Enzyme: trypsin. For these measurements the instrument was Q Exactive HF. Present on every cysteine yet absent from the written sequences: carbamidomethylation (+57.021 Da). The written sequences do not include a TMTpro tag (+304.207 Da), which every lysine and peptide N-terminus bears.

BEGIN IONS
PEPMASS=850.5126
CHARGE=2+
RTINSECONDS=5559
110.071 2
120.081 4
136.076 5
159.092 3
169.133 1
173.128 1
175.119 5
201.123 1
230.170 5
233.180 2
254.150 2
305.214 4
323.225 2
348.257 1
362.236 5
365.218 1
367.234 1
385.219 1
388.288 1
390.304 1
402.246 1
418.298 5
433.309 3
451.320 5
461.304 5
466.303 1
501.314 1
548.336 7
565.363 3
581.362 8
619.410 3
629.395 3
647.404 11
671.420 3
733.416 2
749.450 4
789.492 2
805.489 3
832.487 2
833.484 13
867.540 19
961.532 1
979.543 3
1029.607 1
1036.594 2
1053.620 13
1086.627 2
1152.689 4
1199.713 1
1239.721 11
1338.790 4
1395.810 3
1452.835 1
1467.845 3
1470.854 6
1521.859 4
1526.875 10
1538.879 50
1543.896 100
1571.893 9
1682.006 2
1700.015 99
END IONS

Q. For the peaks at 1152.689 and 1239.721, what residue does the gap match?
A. The separation is 87.032, consistent with serine (S) at residue mass 87.032.

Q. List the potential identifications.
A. GVSVWPVGLVGGLR (secure, 99%)

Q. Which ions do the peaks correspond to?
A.
159.09	immonium W
175.12	y1
254.15	int PVG
305.21	cleaved tag
362.24	b1
367.23	int PVGL
385.22	y4-NH3
402.25	y4
433.31	a2
461.30	b2
466.30	int PVGLV
501.31	y5
548.34	b3
619.41	a4
629.40	b4-H2O
647.40	b4
671.42	y7
805.49	a5
833.48	b5
867.54	y9
1029.61	b7
1036.59	y10-NH3
1053.62	y10
1086.63	b8
1152.69	y11
1199.71	b9
1239.72	y12
1338.79	y13
1700.02	p

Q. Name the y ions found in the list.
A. y1, y4, y5, y7, y9, y10, y11, y12 and y13.

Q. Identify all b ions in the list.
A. b1, b2, b3, b4, b5, b7, b8 and b9.